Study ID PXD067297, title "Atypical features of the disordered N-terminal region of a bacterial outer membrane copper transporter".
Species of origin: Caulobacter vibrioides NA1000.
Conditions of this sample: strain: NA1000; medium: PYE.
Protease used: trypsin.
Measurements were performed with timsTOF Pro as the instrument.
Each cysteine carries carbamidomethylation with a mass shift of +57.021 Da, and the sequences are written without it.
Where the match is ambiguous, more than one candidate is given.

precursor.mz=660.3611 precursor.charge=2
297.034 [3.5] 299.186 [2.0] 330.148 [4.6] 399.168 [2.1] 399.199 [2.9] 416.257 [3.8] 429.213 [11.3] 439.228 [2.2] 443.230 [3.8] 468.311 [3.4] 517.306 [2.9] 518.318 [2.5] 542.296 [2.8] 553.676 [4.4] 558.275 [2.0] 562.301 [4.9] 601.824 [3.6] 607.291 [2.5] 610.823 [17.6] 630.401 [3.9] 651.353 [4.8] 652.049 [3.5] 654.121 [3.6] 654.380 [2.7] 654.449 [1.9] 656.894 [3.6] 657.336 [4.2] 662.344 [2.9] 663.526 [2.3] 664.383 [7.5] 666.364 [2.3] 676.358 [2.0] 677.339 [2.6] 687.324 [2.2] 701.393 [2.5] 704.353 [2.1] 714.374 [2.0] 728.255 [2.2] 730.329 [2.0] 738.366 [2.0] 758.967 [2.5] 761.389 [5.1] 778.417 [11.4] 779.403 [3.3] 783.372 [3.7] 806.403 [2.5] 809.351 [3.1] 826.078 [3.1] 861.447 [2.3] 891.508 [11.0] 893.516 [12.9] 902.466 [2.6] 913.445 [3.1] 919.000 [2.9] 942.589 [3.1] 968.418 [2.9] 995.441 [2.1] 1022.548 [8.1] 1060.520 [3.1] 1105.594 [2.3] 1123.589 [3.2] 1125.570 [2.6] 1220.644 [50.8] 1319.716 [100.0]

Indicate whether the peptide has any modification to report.
No, none to report.

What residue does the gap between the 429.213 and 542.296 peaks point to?
Gap: 113.083 | Match: leucine or isoleucine (L/I) | Residue mass: 113.084

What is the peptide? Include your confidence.
VPTMLNFTAGIR
How sure: 0.99
Alternatives: none found

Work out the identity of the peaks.
330.148 = internal PTM, 416.257 = y4, 429.213 = b4, 443.230 = internal PTML, 517.306 = y5, 542.296 = b5, 562.301 = y10(2+), 601.824 = y11-H2O(2+), 610.823 = y11(2+), 651.353 = precursor-H2O(2+), 664.383 = y6, 761.389 = y7-NH3, 778.417 = y7, 891.508 = y8, 1022.548 = y9, 1105.594 = y10-H2O, 1123.589 = y10, 1220.644 = y11, 1319.716 = precursor

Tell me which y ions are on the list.
y4, y5, y6, y7, y8, y9, y10 and y11.

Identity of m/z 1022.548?
The peak at m/z 1022.548 is assigned to y9, which represents the last 9 residues (MLNFTAGIR), charge 1+.

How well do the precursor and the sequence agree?
The calculated m/z comes out at 660.3606, for an error of +0.7 ppm.